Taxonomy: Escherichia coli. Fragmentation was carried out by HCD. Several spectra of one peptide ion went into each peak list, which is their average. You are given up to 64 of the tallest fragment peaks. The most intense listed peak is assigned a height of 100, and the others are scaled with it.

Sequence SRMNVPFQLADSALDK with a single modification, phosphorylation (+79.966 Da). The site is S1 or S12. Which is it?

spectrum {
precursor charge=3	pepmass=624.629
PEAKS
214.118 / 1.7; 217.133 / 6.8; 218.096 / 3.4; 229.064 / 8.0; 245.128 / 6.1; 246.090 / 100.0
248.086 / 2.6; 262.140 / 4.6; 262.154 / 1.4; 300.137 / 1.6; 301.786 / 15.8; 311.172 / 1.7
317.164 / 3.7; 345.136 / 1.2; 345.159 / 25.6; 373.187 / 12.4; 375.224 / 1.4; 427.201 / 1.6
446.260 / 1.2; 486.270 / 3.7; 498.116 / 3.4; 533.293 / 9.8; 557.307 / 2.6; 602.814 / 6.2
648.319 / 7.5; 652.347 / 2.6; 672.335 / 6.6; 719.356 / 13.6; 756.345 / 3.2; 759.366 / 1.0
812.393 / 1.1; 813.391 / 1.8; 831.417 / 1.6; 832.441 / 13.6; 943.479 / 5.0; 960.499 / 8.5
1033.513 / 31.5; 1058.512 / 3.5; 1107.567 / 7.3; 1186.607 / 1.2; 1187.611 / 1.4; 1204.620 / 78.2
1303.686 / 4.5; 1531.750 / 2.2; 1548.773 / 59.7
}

Checked against y7+ at 719.356, y11+ at 1204.620 and y14+ at 1548.773: S1 fits, no fit for S12. So it is S1: S(ph)RMNVPFQLADSALDK.

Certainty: confident
Peaks accounted for: 214.118 -> NV internal; 217.133 -> PF-CO internal; 218.096 -> MN-CO internal; 245.128 -> PF internal; 246.090 -> MN internal; 262.140 -> y2+; 311.172 -> NVP internal; 345.136 -> ADSA internal; 345.159 -> MNV internal; 373.187 -> PFQ internal; 375.224 -> y3+; 446.260 -> y4+; 486.270 -> PFQL internal; 533.293 -> y5+; 557.307 -> PFQLA internal; 602.814 -> y11++; 648.319 -> y6+; 652.347 -> y12++; 672.335 -> PFQLAD internal; 719.356 -> y7+; 832.441 -> y8+; 943.479 -> y9-NH3+; 960.499 -> y9+; 1107.567 -> y10+; 1186.607 -> y11-H2O+; 1187.611 -> y11-H2O+ isotope; 1204.620 -> y11+; 1303.686 -> y12+; 1531.750 -> y14-NH3+; 1548.773 -> y14+